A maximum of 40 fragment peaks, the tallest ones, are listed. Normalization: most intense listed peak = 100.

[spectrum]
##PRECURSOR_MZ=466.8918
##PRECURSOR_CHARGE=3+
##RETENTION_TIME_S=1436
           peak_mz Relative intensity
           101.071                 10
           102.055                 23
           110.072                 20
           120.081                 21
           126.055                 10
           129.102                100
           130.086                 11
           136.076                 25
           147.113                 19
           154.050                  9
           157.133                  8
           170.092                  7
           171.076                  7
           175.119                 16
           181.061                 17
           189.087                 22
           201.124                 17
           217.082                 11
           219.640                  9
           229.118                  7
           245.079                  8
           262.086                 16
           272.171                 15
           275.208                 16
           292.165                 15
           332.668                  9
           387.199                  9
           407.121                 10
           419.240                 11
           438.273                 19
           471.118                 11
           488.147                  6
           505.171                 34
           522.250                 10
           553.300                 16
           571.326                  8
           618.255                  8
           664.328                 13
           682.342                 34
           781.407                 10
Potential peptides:
1. NM[Oxidation]QDLVEDYKK 99%
Modified residues: oxidation on M2; Calculated monoisotopic mass: 1397.6497 Da; Share of listed intensity explained: 58%; Backbone bonds with an ion: 8 of 10; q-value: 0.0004
Fragment ions:
y1 +K	147.113
y2 +K	275.208
y3 +Y	438.273
y3 2+	219.640
y4 +D	553.300
y5 +E	682.342
y6 +V	781.407
b2 +NM[Oxidation]	262.086
b4 +QD	505.171
b5 +L	618.255
y1-H2O	129.102
y1-NH3	130.086
y5-H2O	664.328
y5-H2O 2+	332.668
b4-NH3	488.147
immonium Q	101.071
immonium E	102.055
immonium Y	136.076

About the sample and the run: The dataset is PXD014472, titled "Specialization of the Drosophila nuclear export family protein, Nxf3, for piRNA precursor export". The sample comes from Drosophila melanogaster. Sample conditions: strain: w1118; material: ovary; genotype: wild type (control); time: 3-5 days old; treatment: Nxf3 immunoprecipitation; extract: anti-Nxf3 immunoprecipitate, on-bead trypsin digest. The digesting enzyme was trypsin. Measured on Q Exactive HF (HCD).